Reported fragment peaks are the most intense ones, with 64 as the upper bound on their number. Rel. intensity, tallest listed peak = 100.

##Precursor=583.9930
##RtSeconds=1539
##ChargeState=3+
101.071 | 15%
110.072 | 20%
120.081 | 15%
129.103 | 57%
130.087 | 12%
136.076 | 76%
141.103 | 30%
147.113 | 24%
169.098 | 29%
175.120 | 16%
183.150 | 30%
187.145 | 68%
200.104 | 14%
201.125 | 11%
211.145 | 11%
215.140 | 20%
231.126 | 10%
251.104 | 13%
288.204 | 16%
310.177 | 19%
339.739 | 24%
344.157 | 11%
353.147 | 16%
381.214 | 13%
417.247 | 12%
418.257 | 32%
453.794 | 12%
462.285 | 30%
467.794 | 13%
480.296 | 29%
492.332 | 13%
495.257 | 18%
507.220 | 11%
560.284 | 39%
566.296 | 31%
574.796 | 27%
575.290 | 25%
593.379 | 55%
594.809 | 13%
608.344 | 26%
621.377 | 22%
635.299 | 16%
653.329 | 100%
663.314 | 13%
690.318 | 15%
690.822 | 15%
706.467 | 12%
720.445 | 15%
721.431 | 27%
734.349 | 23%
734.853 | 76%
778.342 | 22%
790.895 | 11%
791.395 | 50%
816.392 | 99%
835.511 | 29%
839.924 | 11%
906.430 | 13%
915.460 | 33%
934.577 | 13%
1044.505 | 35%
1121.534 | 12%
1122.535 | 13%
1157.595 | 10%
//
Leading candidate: TIKHIIEVYSANAYK 99%
Mods: none | Elemental formula: C81H128N20O23 | Error: +6.3 ppm | Share of listed intensity explained: 54% | Bond coverage: 12 of 14 | Protein match: Sulfite reductase, dissimilatory-type subunit beta (dsvB, P45575) | Location: 319-333 | Organism: Nitratidesulfovibrio vulgaris | Precursor neutral mass: 1748.957 Da | Order not shown by the fragments: T1-I2, K3-H4
Annotation: 147.113 y1 +K, 310.177 y2 +Y, 381.214 y3 +A, 495.257 y4 +N, 566.296 y5 +A, 653.329 y6 +S, 816.392 y7 +Y, 915.460 y8 +V, 1044.505 y9 +E, 1157.595 y10 +I, 215.140 b2 +TI, 480.296 b4 +KH, 593.379 b5 +I, 706.467 b6 +I, 835.511 b7 +E, 418.257 b7++, 934.577 b8 +V, 467.794 b8++, 129.103 y1-H2O, 130.087 y1-NH3, 462.285 b4-H2O, 187.145 a2, 251.104 internal-YS, 344.157 internal-SANA, 492.332 internal-IKHI, 110.072 imm. H, 136.076 imm. Y
Another precursor seems to contribute: APIAQFSQKDMDELR, 3+, precursor 583.63. Ions: 169.098 b2, 175.120 y1, 288.204 y2, 417.247 y3, 663.314 y5, 778.342 y6, 1121.534 y9

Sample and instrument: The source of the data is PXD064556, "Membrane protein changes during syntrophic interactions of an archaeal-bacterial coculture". The study's record names Nitratidesulfovibrio vulgaris str. Hildenborough and Methanococcus maripaludis S2. Recorded for this sample: material: whole cells; medium: CCMA medium, anaerobic, 37 °C; time: stationary phase. The digestion used trypsin. MS2 spectra: HCD, acquired on Orbitrap Exploris 480.